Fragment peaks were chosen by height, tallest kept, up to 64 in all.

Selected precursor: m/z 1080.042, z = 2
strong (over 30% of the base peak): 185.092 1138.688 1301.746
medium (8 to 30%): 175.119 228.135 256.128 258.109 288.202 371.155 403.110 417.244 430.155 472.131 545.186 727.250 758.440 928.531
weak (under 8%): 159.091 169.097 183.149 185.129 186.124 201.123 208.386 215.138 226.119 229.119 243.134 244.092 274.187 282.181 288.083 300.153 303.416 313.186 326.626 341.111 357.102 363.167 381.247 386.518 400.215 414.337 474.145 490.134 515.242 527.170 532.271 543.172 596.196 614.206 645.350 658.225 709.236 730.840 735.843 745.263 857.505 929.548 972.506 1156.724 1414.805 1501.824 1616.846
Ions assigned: y1 +R at 175.119, y2 +L at 288.202, y3 +E at 417.244, y4 +D at 532.271, y5 +I at 645.350, y6 +L at 758.440, y7 +V at 857.505, y8 +A at 928.531, y10 +PI at 1138.688, y11 +Y at 1301.746, y12 +L at 1414.805, b2 +[Acetyl]-AA at 185.092, b3 +A at 256.128, b4 +D at 371.155, b7 +GDD at 658.225, b8 +S at 745.263, y3-NH3 at 400.215, y4-NH3 at 515.242, b8-H2O at 727.250, a3 at 228.135, internal IA at 185.129, internal SL at 201.123, internal EL-CO at 215.138, internal ID at 229.119, internal EL at 243.134, internal ADG at 244.092, internal AAD at 258.109, internal PIA at 282.181, internal DGD at 288.083, internal PIAV at 381.247, internal DGDD at 403.110
Match: [Acetyl]-AAADGDDSLYPIAVLIDELR
Posterior probability: 0.99
Modifications: acetylation on the N-terminus; Molecular formula: C95H151N23O34; Monoisotopic mass: 2158.0794 Da; Share of listed intensity explained: 74%; Cleavages seen: 15 of 19; Protein: Protein phosphatase 2 scaffold subunit Aalpha (PPP2R1A, A0ABI8AHM3); Residues: 2-21; Species: Felis catus; Measured neutral mass: 2158.069 Da

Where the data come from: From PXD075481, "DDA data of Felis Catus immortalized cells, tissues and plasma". Species sampled: Felis catus. The sample: material: brain tissue; health: healthy. Protease used: trypsin. Instrument: Q Exactive HF (fragmentation by HCD).